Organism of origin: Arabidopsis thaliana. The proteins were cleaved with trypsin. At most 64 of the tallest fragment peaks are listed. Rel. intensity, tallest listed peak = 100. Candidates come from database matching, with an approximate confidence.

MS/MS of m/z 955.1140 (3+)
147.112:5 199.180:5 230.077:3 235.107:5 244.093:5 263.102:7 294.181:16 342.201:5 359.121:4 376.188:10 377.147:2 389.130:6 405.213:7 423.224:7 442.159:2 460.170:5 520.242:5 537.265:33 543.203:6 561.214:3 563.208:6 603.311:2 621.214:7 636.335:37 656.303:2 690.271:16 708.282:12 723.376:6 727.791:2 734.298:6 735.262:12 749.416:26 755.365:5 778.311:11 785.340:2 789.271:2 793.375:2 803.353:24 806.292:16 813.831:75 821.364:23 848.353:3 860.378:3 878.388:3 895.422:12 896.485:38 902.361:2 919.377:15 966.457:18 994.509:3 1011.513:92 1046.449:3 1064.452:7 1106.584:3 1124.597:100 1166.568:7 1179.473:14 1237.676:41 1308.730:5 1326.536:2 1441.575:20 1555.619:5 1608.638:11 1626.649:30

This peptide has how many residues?
The peptide has 26 residues.

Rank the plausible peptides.
ATN(deam)GDTFLGGEDFDNALLDFLVNEFK
Probability correct: 0.90

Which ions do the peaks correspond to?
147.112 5 y1
199.180 5 none
230.077 3 internal-DN
235.107 5 internal-DF-CO
244.093 5 internal-NE
263.102 7 internal-DF
294.181 16 y2
342.201 5 internal-LLD
359.121 4 internal-GGED
376.188 10 internal-LDF
377.147 2 internal-FDN
389.130 6 internal-TN(deam)GD
405.213 7 y3-H2O
423.224 7 y3
442.159 2 b5-H2O
460.170 5 b5
520.242 5 y4-NH3
537.265 33 y4
543.203 6 b6-H2O
561.214 3 b6
563.208 6 none
603.311 2 none
621.214 7 none
636.335 37 y5
656.303 2 none
690.271 16 b7-H2O
708.282 12 b7
723.376 6 none
727.791 2 none
734.298 6 none
735.262 12 none
749.416 26 y6
755.365 5 none
778.311 11 none
785.340 2 none
789.271 2 none
793.375 2 a8
803.353 24 b8-H2O
806.292 16 none
813.831 75 none
821.364 23 b8
848.353 3 none
860.378 3 b9-H2O
878.388 3 b9
895.422 12 none
896.485 38 y7
902.361 2 none
919.377 15 none
966.457 18 none
994.509 3 none
1011.513 92 y8
1046.449 3 b11-H2O
1064.452 7 b11
1106.584 3 y9-H2O
1124.597 100 y9
1166.568 7 none
1179.473 14 b12
1237.676 41 y10
1308.730 5 y11
1326.536 2 b13
1441.575 20 b14
1555.619 5 b15
1608.638 11 b16-H2O
1626.649 30 b16

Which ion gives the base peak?
For m/z 1124.597, the assignment is y9: the last 9 residues (LDFLVNEFK), charge 1+.

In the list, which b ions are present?
b5, b6, b7, b8, b9, b11, b12, b13, b14, b15 and b16.

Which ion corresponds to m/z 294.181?
The annotation at m/z 294.181 is y2, which stands for the last 2 residues (FK), charge 1+.

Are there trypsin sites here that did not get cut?
No site was missed.